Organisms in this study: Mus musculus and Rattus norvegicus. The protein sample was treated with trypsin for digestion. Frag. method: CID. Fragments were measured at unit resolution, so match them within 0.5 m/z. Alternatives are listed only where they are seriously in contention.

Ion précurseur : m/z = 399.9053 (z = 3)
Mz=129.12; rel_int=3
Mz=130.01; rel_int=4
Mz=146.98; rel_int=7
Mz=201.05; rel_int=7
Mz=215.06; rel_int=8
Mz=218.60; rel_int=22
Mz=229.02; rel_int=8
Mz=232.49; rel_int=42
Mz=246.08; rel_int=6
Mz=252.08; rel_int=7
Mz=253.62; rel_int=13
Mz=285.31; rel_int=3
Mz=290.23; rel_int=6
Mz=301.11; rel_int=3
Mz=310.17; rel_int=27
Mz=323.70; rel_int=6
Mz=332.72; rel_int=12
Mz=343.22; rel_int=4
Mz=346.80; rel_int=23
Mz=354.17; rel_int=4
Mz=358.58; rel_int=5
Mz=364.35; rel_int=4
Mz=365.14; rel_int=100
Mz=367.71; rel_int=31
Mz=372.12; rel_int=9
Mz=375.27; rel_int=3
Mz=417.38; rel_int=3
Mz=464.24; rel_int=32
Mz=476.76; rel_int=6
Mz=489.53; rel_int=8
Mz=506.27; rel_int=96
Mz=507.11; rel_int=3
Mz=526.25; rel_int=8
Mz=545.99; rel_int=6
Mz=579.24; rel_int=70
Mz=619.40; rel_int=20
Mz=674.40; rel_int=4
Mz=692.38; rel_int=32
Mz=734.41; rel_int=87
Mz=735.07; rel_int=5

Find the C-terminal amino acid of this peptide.
The residue is lysine (K).

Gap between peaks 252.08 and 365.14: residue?
Here the gap is 113.06, a match for leucine or isoleucine (L/I) with its residue mass of 113.08.

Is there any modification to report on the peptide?
No, none.

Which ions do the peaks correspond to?
y1-H2O 129.12
y1-NH3 130.01
y1 146.98
b4(2+) 232.49
y2 246.08
b2 252.08
y4(2+) 253.62
b5(2+) 290.23
y5(2+) 310.17
b6(2+) 346.80
b3 365.14
y6(2+) 367.71
y3-H2O 375.27
y7(2+) 417.38
b4 464.24
b8(2+) 476.76
y4 506.27
y4 iso1 507.11
b9(2+) 526.25
b5 579.24
y5 619.40
b6-H2O 674.40
b6 692.38
y6 734.41

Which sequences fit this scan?
1. HNIVDILFVK (confidence 99%)

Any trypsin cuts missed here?
No missed cleavages.

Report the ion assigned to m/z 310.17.
That peak, m/z 310.17, is y5(2+): the last 5 residues (ILFVK), charge 2+.

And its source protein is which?
Metal transporter CNNM1 (Cnnm1, Q0GA42, Mus musculus), residues 473 to 482; the same sequence is also encoded elsewhere (other genes: 1).

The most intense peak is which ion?
That peak, m/z 365.14, is b3: the first 3 residues (HNI), charge 1+.